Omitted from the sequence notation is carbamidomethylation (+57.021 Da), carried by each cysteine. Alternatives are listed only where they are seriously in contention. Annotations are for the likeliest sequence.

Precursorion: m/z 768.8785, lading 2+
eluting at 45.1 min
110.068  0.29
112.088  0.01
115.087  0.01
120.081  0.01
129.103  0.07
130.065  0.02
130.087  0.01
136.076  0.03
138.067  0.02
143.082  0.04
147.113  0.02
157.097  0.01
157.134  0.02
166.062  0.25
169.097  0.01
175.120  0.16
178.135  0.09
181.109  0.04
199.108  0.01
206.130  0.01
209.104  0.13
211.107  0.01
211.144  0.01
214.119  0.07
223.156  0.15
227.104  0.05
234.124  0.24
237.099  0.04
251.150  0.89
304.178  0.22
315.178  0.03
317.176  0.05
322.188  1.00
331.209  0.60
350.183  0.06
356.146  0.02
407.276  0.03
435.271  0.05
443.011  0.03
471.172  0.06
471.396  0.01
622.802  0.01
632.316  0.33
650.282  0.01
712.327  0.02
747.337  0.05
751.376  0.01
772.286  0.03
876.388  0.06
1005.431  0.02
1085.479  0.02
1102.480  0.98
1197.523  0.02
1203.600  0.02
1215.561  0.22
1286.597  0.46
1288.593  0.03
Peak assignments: 175.120 = y1 +R; 331.209 = y3 +GV; 632.316 = y5 +WD; 747.337 = y6 +D; 876.388 = y7 +E; 1005.431 = y8 +E; 1102.480 = y9 +P; 1215.561 = y10 +L; 1286.597 = y11 +A; 712.327 = y12++ +H; 251.150 = b2 +LH; 322.188 = b3 +A; 435.271 = b4 +L; 304.178 = b3-H2O; 223.156 = a2; 407.276 = a4; 129.103 = int(GV-CO); 157.097 = int(GV); 181.109 = int(HA-CO); 199.108 = int(PE-CO); 209.104 = int(HA); 211.144 = int(LP); 227.104 = int(PE); 356.146 = int(PEE); 471.172 = int(PEED); 110.068 = imm. H; 112.088 = imm. R-NH3
Ranked matches: {"LHALPEEDWDGVR": "secure, 99%"}
Formula: C68H101N19O22; Monoisotopic mass: 1535.7369 Da; Source protein: (R)-2-hydroxyglutaryl-CoA dehydratase subunit beta (hgdB, A0A0B7GRP3); Measured neutral mass: 1535.742 Da; Stretches of unproven order: W9-D10, G11-V12

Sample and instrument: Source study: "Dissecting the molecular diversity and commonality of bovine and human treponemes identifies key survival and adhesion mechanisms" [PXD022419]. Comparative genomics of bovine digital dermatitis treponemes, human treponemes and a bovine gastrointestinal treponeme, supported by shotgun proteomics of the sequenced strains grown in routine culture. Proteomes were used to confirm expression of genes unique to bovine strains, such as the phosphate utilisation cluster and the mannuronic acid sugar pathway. Sample conditions: material: cell pellet. The protein sample was treated with trypsin for digestion. Data acquired on Q Exactive.